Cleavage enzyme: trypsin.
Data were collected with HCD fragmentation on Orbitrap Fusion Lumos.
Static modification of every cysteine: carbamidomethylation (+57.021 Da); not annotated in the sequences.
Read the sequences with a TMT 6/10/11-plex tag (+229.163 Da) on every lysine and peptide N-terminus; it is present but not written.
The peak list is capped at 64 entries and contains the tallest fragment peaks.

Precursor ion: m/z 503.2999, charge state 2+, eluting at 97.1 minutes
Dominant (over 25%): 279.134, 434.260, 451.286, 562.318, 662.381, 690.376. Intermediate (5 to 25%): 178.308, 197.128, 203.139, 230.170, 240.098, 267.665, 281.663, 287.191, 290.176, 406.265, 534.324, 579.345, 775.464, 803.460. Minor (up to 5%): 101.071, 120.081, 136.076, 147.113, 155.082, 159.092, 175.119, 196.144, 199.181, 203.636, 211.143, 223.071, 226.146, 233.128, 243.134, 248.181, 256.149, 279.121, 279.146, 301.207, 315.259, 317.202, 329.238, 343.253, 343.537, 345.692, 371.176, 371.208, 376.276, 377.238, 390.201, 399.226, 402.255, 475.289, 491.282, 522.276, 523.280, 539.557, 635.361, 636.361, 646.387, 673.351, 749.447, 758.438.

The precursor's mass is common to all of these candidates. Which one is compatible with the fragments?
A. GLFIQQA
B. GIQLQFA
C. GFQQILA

Candidate C. Ion types: b and y; matched: 1 for A, 1 for B and 6 for C.

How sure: probable, 85%
Fragment assignments:
- y2, 203.139
- b1, 287.191
- b2, 434.260
- b3, 562.318
- b4, 690.376
- b5, 803.460
- b4-17, 673.351
- a2, 406.265
- a3, 534.324
- a4, 662.381
- a5, 775.464
- Imm-Q, 101.071
- Imm-F, 120.081
- whole tag, 230.170